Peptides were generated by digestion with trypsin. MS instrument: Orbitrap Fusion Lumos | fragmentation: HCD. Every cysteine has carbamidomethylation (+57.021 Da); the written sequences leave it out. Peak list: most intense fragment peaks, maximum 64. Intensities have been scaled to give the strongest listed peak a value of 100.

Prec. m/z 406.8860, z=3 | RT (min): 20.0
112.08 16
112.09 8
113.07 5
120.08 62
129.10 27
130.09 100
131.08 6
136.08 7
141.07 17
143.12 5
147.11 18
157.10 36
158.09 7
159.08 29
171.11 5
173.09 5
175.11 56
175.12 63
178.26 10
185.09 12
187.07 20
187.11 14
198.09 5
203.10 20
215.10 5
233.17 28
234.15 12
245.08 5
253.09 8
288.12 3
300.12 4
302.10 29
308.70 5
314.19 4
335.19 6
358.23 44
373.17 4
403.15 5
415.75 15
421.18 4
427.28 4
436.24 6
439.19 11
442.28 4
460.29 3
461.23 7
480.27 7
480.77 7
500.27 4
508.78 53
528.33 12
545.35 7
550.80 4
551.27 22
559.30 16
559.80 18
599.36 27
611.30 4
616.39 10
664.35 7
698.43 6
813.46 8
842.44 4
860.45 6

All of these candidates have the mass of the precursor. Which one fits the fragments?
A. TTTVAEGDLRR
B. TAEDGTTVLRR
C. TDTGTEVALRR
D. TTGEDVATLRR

Result: D, TTGEDVATLRR. Number of matched b and y ions: 4 for A, 3 for B, 2 for C and 10 for D.

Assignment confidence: 0.99
Marked peaks: 112.09 (R-NH3 immonium) | 158.09 (y1-NH3) | 175.11 (a2) | 175.12 (y1) | 185.09 (b2-H2O) | 203.10 (b2) | 288.12 (internal TGE) | 302.10 (internal GED) | 308.70 (y5^2+) | 314.19 (y2-NH3) | 358.23 (y6^2+) | 403.15 (internal TGED) | 415.75 (y7^2+) | 427.28 (y3-NH3) | 442.28 (internal ATLR) | 480.27 (y8^2+) | 480.77 (y8^2+ isotope) | 508.78 (y9^2+) | 528.33 (y4-NH3) | 545.35 (y4) | 559.30 (y10^2+) | 559.80 (y10^2+ isotope) | 599.36 (y5-NH3) | 616.39 (y5) | 698.43 (y6-NH3) | 813.46 (y7-NH3)